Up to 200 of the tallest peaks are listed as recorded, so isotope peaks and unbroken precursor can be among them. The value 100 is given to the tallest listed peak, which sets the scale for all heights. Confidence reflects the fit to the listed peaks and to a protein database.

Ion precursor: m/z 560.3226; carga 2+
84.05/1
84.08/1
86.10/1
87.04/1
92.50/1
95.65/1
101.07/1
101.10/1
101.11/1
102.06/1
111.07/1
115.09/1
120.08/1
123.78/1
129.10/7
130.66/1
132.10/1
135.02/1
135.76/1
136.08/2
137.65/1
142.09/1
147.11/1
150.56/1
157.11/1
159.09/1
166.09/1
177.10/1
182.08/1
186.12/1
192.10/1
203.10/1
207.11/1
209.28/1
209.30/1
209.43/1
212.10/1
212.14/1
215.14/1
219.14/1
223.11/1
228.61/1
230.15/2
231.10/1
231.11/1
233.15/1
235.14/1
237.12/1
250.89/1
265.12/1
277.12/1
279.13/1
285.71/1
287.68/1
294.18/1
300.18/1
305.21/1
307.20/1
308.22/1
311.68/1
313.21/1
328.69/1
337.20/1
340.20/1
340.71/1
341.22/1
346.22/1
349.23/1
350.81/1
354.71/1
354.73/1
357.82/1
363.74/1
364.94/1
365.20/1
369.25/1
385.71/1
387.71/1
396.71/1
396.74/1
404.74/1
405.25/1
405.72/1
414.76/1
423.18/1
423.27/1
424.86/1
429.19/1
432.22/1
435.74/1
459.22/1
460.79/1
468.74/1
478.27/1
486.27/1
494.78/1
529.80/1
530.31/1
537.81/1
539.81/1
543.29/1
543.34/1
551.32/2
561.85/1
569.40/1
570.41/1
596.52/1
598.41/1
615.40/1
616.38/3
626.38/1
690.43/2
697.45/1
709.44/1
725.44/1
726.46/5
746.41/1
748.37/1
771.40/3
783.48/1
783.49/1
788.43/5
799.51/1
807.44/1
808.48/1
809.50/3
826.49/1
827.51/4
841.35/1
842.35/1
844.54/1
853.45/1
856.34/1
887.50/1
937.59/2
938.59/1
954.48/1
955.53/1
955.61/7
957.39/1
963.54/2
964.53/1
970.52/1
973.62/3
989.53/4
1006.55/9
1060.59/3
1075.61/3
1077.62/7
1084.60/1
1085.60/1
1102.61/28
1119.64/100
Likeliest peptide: RRFRGDVTL [fairly high]
Precursor error: -0.2 ppm | Share of listed intensity explained: 51% | Bond coverage: 7 of 8 | Source protein: E3 ubiquitin-protein ligase TRIM11 (TRIM11, Q96F44) | Protein's organism: Homo sapiens | Observed mass: 1118.631 Da
Interpreted peaks: [(86.10, "L/I immonium"), (120.08, "F immonium"), (132.10, "y1"), (215.14, "y2-H2O"), (233.15, "y2"), (300.18, "b4-NH3++"), (313.21, "b2"), (328.69, "b5-NH3++"), (337.20, "b5++"), (385.71, "b6-H2O++"), (435.74, "b7-NH3++"), (486.27, "b8-NH3++"), (494.78, "b8++"), (551.32, "parent-H2O++"), (616.38, "b4"), (771.40, "b6-NH3"), (788.43, "b6"), (807.44, "y7"), (887.50, "b7"), (963.54, "y8"), (964.53, "y8 iso1"), (970.52, "b8-H2O"), (1119.64, "parent")]
Likely co-fragmented peptide: KRLTVQTKF/2 at m/z 560.85, with y1 166.09, y2 294.18, b5 598.41, b6 726.46, b7 827.51, b8 955.61

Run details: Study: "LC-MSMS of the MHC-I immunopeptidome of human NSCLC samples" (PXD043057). Source organism: Homo sapiens. The sample: material: lung tumor tissue; clinical group: non-small cell lung carcinoma; extract: MHC class I immunoprecipitation (W6/32), eluted peptides. Proteolytic digestion was not part of the sample preparation. Source instrument: orbitrap.